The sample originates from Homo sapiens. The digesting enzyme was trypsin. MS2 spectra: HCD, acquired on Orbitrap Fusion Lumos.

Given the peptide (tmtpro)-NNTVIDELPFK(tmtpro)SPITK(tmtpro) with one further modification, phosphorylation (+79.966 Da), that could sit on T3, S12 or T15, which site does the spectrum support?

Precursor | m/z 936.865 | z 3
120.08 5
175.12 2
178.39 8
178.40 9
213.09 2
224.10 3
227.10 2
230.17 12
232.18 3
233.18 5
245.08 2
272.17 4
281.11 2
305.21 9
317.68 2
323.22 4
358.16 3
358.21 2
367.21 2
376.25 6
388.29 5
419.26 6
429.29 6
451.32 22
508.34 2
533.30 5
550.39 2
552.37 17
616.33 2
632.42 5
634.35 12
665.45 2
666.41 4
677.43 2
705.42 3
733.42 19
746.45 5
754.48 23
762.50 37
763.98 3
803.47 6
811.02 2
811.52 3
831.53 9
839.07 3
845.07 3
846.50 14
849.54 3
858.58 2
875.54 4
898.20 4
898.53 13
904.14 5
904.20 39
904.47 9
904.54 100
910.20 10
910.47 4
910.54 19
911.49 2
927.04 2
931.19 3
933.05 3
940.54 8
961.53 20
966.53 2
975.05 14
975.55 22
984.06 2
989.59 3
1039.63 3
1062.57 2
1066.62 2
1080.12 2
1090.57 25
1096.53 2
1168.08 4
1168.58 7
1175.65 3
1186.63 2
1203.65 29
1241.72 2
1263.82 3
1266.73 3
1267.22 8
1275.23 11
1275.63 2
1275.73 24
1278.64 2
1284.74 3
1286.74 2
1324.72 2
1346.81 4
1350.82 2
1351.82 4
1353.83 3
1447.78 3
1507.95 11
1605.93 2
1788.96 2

The ion evidence from y2 at 552.37, y3 at 665.45 and y4 at 762.50 matches a modified S12 and not a modification on T15. The observation of b6 at 961.53, b7 at 1090.57 and b8 at 1203.65 is consistent with S12 and inconsistent with T3. Site assignment: S12 ((tmtpro)-NNTVIDELPFK(tmtpro)S(ph)PITK(tmtpro)).

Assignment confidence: high
Peak assignments: immonium F 120.08; int. DE 245.08; whole tag 305.21; int. IDE 358.16; b1 419.26; y1 451.32; b2 533.30; y2 552.37; b3-H2O 616.33; y6-H3PO4²⁺ 632.42; b3 634.35; y3 665.45; int. PFK(tmtpro) 677.43; a4 705.42; b4 733.42; y8-H3PO4²⁺ 754.48; y4 762.50; y8²⁺ 803.47; y9-H3PO4²⁺ 811.02; y9-H3PO4²⁺ isotope 811.52; y5-H3PO4 831.53; b5 846.50; y10-H3PO4²⁺ 875.54; prec-H3PO4³⁺ 904.20; prec-H3PO4³⁺ isotope 904.54; y5-H2O 911.49; prec-NH3³⁺ 931.19; y11-H3PO4²⁺ 933.05; b11²⁺ 940.54; b6 961.53; b12-H3PO4²⁺ 975.05; b12-H3PO4²⁺ isotope 975.55; y12-H3PO4²⁺ 989.59; a7 1062.57; b14-H3PO4²⁺ 1080.12; b7 1090.57; a8 1175.65; b8-NH3 1186.63; b8 1203.65; y6-H3PO4 1263.82; b10 1447.78; y8-H3PO4 1507.95; y8 1605.93